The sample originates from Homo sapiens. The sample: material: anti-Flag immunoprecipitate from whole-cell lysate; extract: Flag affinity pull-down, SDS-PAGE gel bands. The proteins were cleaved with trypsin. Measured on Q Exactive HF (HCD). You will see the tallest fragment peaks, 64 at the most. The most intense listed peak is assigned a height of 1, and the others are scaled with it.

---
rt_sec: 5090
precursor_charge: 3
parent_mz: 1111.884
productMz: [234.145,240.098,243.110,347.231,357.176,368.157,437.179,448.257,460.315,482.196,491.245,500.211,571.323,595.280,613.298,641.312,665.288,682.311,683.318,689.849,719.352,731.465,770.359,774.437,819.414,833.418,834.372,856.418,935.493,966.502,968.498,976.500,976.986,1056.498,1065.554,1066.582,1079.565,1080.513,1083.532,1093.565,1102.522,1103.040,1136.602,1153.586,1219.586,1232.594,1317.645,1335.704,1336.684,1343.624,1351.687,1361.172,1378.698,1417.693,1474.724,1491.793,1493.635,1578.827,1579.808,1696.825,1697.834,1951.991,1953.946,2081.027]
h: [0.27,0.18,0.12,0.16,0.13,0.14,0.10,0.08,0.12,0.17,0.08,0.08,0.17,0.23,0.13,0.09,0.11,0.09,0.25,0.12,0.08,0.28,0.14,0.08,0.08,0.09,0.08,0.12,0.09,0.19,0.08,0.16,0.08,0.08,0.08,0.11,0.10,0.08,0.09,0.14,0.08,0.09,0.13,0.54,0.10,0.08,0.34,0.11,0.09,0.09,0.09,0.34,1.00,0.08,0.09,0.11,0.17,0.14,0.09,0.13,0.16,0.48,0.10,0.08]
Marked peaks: y4 (491.245), y6 (719.352), y7 (856.418), y10 (1153.586), y12 (1378.698), y12^2 (689.849), y13 (1491.793), y14 (1578.827), y17 (1951.991), y17^2 (976.500), y18 (2081.027), y21^2 (1219.586), y23^2 (1317.645), y24^2 (1361.172), y25^2 (1417.693), y26^2 (1474.724), b4 (500.211), b5 (613.298), b2-H2O (240.098), b3-H2O (368.157), b4-H2O (482.196), b5-H2O (595.280), b6-H2O (682.311), int(QN) (243.110)
Peptide candidates:
1. EQQNISPVVEEEPEFSLPQPSLHDLTQDK, very high, 99%
Modified residues: none; Formula: C145H225N37O53; Bond coverage: 14 of 28; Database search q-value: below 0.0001; Species: Homo sapiens